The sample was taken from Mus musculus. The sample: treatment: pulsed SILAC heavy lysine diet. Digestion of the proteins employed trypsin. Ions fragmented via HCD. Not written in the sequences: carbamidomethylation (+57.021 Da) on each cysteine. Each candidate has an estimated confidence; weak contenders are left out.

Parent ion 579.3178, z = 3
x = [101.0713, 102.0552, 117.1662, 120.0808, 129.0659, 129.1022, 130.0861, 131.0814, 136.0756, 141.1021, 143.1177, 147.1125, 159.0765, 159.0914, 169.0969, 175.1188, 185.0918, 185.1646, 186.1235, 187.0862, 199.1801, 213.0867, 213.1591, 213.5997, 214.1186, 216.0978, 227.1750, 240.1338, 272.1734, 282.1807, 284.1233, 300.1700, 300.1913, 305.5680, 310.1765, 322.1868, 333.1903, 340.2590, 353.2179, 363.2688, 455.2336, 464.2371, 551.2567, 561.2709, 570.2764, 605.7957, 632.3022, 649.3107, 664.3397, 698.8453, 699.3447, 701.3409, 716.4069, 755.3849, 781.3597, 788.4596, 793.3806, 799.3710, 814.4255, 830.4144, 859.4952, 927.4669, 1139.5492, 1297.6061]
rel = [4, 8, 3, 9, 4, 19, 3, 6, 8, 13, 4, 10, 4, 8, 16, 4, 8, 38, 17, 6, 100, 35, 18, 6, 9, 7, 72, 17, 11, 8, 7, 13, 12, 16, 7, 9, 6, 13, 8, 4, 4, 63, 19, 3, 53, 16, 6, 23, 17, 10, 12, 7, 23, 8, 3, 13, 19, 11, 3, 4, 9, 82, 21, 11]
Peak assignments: 147.1125: y(1) | 310.1765: y(2) | 830.4144: y(6) | 927.4669: y(7) | 464.2371: y(7)^2 | 1139.5492: y(9) | 570.2764: y(9)^2 | 605.7957: y(10)^2 | 1297.6061: y(11) | 649.3107: y(11)^2 | 698.8453: y(12)^2 | 755.3849: y(13)^2 | 227.1750: b(2) | 340.2590: b(3) | 129.1022: y(1)-H2O | 130.0861: y(1)-NH3 | 455.2336: y(7)-H2O^2 | 561.2709: y(9)-H2O^2 | 199.1801: a(2) | 131.0814: int. SA-CO | 141.1021: int. AP-CO | 159.0765: int. SA | 169.0969: int. AP | 185.0918: int. PS | 185.1646: int. IV-CO | 213.0867: int. PD | 213.1591: int. IV | 282.1807: int. IVS-H2O | 284.1233: int. APD | 300.1913: int. IVS | 781.3597: int. PSNRYY | 136.0756: imm. Y | 699.3447: y(12)^2 isotope
Top candidate: LLIVSAPDPSNRYYK
Certainty: high
Modified residues: none
Formula: C80H126N20O23
Matched intensity: 70%
Bonds covered: 9 of 14
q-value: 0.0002
Protein: Sushi repeat-containing protein SRPX2 (Srpx2, Q8R054)
Species: Mus musculus
Stretches of unproven order: P7-D8, S10-Y13